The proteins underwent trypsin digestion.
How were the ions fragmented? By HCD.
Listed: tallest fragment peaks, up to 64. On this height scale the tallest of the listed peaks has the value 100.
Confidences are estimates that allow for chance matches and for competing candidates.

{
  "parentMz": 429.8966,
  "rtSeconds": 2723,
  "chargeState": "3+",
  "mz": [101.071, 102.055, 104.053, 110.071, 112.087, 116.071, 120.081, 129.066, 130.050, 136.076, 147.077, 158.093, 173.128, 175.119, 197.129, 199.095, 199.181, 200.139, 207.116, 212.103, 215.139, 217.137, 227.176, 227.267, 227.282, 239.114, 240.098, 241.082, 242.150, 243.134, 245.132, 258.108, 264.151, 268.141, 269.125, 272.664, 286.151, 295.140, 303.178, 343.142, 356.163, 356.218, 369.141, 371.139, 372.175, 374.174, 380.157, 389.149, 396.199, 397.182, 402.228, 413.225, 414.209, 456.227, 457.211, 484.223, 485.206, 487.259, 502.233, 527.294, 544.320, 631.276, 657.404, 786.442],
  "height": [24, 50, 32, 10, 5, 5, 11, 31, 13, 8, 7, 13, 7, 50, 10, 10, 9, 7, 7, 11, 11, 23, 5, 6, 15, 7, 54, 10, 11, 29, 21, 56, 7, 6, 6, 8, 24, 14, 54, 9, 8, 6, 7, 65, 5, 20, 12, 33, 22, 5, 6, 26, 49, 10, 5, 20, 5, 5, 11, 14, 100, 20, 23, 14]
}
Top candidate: EQMLELLQQR
Reliability: 0.99
Lower-ranked matches: nothing close
Modified residues: none | Formula: C54H94N16O18S | Precursor mass error: +2.1 ppm | Matched intensity: 77% | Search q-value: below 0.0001 | Observed mass: 1286.668 Da
Peak identities: 101.071 is imm(Q), 102.055 is a1, 104.053 is imm(M), 112.087 is imm(R-NH3), 158.093 is y1-NH3, 175.119 is y1, 199.181 is internal-LL-CO, 215.139 is internal-LE-CO, 217.137 is internal-ML-CO, 227.176 is internal-LL, 240.098 is b2-H2O, 241.082 is b2-NH3, 242.150 is internal-LQ, 243.134 is internal-LE, 245.132 is internal-ML, 258.108 is b2, 264.151 is y4-NH3++, 272.664 is y4++, 286.151 is y2-NH3, 303.178 is y2, 356.163 is internal-MLE-H2O, 356.218 is internal-LEL, 371.139 is b3-H2O, 374.174 is internal-MLE, 389.149 is b3, 413.225 is y3-H2O, 414.209 is y3-NH3, 484.223 is b4-H2O, 485.206 is b4-NH3, 487.259 is internal-MLEL, 502.233 is b4, 527.294 is y4-NH3, 544.320 is y4, 631.276 is b5, 657.404 is y5, 786.442 is y6